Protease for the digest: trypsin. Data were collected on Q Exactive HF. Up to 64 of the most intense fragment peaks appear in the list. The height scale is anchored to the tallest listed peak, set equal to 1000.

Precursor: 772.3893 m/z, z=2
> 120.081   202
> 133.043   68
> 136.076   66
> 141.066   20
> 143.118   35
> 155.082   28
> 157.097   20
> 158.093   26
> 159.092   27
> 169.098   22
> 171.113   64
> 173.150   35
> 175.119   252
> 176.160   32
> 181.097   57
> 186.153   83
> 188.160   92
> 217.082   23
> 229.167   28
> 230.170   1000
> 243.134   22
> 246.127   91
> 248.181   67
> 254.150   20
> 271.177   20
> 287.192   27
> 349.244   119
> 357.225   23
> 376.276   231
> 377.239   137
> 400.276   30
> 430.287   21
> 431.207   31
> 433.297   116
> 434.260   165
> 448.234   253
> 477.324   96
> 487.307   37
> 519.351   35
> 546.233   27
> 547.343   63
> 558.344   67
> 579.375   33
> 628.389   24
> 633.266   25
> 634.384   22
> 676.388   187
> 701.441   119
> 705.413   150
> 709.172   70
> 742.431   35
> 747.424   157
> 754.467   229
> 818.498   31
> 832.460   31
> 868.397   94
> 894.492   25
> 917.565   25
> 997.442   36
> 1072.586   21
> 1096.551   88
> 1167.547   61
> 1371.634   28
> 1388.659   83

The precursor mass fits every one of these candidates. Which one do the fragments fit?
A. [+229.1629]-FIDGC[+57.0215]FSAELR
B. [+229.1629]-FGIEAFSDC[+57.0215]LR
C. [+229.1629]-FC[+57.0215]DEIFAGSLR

Answer: B
A count of matched b and y ions gives 3 for A, 12 for B and 3 for C.

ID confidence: confident
Assigned peaks: immonium F at 120.081 | immonium C(cam) at 133.043 | y1-NH3 at 158.093 | y1 at 175.119 | cleaved tag at 230.170 | y2-NH3 at 271.177 | a1 at 349.244 | b1 at 377.239 | y3-NH3 at 431.207 | b2 at 434.260 | y3 at 448.234 | a3 at 519.351 | y4-NH3 at 546.233 | b3 at 547.343 | y5-NH3 at 633.266 | b4 at 676.388 | b5 at 747.424 | y7 at 868.397 | b6 at 894.492 | y8 at 997.442 | b8 at 1096.551 | y10 at 1167.547